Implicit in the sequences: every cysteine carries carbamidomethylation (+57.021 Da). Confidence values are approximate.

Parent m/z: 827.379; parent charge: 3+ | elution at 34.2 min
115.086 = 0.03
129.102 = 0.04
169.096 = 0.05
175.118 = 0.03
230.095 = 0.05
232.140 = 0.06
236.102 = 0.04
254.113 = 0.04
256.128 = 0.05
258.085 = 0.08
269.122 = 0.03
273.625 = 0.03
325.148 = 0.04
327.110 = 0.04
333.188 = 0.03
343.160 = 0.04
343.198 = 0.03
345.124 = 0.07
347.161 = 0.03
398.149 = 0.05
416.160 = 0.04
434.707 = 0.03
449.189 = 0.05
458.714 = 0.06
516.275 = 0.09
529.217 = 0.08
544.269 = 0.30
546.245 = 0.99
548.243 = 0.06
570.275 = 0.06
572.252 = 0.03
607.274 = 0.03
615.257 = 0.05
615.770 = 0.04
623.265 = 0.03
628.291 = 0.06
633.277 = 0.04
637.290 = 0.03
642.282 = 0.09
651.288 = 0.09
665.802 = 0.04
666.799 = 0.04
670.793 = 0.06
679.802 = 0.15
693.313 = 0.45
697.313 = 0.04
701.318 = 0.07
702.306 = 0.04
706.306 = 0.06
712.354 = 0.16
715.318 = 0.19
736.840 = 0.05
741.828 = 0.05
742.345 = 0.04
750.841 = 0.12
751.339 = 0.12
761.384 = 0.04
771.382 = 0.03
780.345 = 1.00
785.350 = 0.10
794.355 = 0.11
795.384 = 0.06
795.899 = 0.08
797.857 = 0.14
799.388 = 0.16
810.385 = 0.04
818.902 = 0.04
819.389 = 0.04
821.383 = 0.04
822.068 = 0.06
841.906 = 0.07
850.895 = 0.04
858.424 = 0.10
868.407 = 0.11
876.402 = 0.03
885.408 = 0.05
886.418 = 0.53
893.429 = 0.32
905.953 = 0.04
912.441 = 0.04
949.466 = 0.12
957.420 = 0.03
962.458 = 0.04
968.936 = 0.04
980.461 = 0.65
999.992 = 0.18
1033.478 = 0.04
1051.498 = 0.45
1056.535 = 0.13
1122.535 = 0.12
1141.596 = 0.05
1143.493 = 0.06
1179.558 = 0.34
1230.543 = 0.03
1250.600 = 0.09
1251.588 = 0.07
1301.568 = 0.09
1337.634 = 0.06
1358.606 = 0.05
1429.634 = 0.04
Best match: GRGCLPASSPCSAGAASLSFPGCGR [99%]
Molecular formula: C100H162N34O34S3; Intensity explained: 78%; Cleavages seen: 17 of 24; Neutral mass: 2479.115 Da
Peaks accounted for:
- int(PA), 169.10
- y1, 175.12
- y2, 232.14
- int(PAS), 256.13
- y5²⁺, 273.63
- int(SPC-H2O), 327.11
- int(PASS), 343.16
- int(AASL), 343.20
- int(SPC), 345.12
- y6²⁺, 347.16
- int(PCSA), 416.16
- b9-H2O²⁺, 434.71
- y4, 449.19
- y5-NH3, 529.22
- b5, 544.27
- y5, 546.25
- b11²⁺, 572.25
- b12²⁺, 615.77
- b13-H2O²⁺, 642.28
- b13²⁺, 651.29
- b14-H2O²⁺, 670.79
- b14²⁺, 679.80
- y6, 693.31
- b15-H2O²⁺, 706.31
- b7, 712.35
- b15²⁺, 715.32
- b16-H2O²⁺, 741.83
- b16²⁺, 750.84
- b16²⁺ isotope, 751.34
- y7, 780.35
- b17-H2O²⁺, 785.35
- b17²⁺, 794.36
- y16²⁺, 797.86
- b8, 799.39
- precursor-H2O³⁺, 821.38
- b18²⁺, 850.90
- a9, 858.42
- b9-H2O, 868.41
- y8-NH3, 876.40
- b19-H2O²⁺, 885.41
- b9, 886.42
- y8, 893.43
- y9-H2O, 962.46
- y20²⁺, 968.94
- y9, 980.46
- y10-H2O, 1033.48
- y10, 1051.50
- y11, 1122.54
- b11, 1143.49
- y12, 1179.56
- b12, 1230.54
- y13, 1250.60
- b13, 1301.57
- y14, 1337.63
- b14, 1358.61
- b15, 1429.63

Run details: Experimental condition: run type: standard. Tandem mass spectra were obtained by HCD. The sample consists of synthetic peptides.